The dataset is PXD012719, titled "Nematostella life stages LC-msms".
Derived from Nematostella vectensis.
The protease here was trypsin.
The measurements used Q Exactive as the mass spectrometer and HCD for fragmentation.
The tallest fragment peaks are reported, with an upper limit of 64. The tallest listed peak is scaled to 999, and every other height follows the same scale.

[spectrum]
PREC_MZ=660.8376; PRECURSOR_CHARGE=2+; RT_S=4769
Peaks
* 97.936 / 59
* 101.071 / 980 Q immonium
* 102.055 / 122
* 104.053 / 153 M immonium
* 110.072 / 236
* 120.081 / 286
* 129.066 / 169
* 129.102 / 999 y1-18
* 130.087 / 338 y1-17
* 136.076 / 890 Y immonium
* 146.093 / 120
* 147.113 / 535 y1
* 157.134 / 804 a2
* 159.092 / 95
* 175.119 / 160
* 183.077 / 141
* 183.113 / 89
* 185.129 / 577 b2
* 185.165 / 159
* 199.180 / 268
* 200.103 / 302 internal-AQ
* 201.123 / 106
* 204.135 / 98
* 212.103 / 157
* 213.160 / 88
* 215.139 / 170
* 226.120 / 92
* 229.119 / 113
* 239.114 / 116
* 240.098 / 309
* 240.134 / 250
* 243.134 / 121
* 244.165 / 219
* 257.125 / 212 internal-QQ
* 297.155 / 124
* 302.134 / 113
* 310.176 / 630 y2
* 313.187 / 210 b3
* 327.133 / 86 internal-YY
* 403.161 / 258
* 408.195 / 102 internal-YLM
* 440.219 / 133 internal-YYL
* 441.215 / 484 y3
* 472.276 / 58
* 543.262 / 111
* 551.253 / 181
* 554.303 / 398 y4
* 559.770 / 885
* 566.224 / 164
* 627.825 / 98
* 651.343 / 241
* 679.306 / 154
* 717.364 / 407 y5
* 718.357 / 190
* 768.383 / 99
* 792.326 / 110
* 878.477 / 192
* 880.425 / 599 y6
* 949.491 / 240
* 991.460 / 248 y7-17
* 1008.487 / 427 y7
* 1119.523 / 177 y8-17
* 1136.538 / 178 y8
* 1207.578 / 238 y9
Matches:
1) IAQQYYLMYK: 0.99
Monoisotopic mass: 1319.6584 Da; Mass error: +1.7 ppm; Intensity explained: 59%; Bond coverage: 9 of 9; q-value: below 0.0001; Organism: Nematostella vectensis; Measured neutral mass: 1319.661 Da; Order not fixed by the main ion series: none